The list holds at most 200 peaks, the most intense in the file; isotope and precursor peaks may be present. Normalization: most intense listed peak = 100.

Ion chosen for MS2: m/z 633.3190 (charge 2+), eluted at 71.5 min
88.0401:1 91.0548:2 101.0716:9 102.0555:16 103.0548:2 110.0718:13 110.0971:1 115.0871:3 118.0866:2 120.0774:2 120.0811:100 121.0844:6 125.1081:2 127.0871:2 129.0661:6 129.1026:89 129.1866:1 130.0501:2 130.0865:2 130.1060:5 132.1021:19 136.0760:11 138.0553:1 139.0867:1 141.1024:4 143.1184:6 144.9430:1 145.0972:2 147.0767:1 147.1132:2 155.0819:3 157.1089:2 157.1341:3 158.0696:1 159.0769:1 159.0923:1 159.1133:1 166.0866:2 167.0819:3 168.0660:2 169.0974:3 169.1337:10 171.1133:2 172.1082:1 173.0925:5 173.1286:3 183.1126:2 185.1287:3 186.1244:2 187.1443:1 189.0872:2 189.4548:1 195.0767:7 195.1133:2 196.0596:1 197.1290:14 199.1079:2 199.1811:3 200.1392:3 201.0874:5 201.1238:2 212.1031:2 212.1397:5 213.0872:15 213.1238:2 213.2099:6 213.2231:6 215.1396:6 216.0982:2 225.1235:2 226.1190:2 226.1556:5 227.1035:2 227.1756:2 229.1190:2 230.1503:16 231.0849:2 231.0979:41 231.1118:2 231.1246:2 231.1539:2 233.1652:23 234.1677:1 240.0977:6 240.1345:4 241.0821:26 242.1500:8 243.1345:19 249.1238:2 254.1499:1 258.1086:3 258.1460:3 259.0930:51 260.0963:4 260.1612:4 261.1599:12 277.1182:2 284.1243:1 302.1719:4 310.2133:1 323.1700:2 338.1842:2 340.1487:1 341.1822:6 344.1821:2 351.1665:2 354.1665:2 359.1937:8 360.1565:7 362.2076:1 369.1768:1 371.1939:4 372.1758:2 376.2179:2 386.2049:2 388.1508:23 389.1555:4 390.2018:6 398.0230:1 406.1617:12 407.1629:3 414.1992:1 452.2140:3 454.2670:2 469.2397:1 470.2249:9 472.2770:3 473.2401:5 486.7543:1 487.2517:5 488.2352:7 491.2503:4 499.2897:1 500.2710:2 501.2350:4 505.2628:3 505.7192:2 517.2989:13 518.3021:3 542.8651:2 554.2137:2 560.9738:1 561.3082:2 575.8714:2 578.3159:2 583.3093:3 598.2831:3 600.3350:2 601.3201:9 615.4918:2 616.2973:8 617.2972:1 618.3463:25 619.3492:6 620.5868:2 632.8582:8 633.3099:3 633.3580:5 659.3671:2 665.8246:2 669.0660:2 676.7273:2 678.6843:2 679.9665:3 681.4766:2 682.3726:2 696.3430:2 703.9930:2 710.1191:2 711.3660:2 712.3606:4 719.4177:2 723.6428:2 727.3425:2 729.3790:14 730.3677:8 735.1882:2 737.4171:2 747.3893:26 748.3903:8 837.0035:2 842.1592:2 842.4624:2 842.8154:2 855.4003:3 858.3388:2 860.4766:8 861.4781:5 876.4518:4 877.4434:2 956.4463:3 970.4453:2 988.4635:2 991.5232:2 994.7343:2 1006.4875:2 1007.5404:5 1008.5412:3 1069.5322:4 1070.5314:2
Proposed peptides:
#1 EEFLETKEQL	99%
Formula: C56H88N12O21; Calculated mass: 1264.6187 Da; Precursor mass error: +3.7 ppm; Intensity explained: 56%; Cleavages seen: 7 of 9
Peaks accounted for: Imm-Q (101.0716) | a1+ (102.0555) | Imm-F (120.0811) | Imm-F M+1 (121.0844) | y1+ (132.1021) | int(TK-H2O) (212.1397) | int(TK) (230.1503) | a2+ (231.0979) | int(FL-CO) (233.1652) | int(FL-CO) M+1 (234.1677) | int(EQ-H2O) (240.0977) | int(KE-H2O) (240.1345) | b2-H2O+ (241.0821) | y2-H2O+ (242.1500) | y2-NH3+ (243.1345) | int(EF-CO) (249.1238) | int(EQ) (258.1086) | int(KE) (258.1460) | b2+ (259.0930) | b2+ M+1 (260.0963) | y2+ (260.1612) | int(FL) (261.1599) | int(EF) (277.1182) | int(ETK-H2O) (341.1822) | int(LET) (344.1821) | int(ETK) (359.1937) | y3-H2O+ (371.1939) | y3-NH3+ (372.1758) | int(KEQ) (386.2049) | b3-H2O+ (388.1508) | b3-H2O+ M+1 (389.1555) | int(EFL) (390.2018) | b3+ (406.1617) | b3+ M+1 (407.1629) | int(LETK) (472.2770) | int(TKEQ) (487.2517) | int(ETKE) (488.2352) | int(FLET) (491.2503) | y4-H2O+ (499.2897) | y4-NH3+ (500.2710) | b4-H2O+ (501.2350) | y4+ (517.2989) | y4+ M+1 (518.3021) | y5-H2O+ (600.3350) | y5-NH3+ (601.3201) | y5+ (618.3463) | y5+ M+1 (619.3492) | y6-H2O+ (729.3790) | y6-NH3+ (730.3677) | y6+ (747.3893) | y6+ M+1 (748.3903) | y7-H2O+ (842.4624) | y7+ (860.4766) | y7+ M+1 (861.4781) | b8-H2O+ (988.4635) | y8+ (1007.5404) | y8+ M+1 (1008.5412)

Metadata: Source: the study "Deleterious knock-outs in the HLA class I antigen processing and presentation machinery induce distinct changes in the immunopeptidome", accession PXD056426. Biological source: Homo sapiens. The sample: strain: HAP1; material: cultured cells; extract: HLA class I immunopeptides (W6/32 immunoprecipitation). These are peptides measured without any protease digest. Acquired on Q Exactive HF with HCD.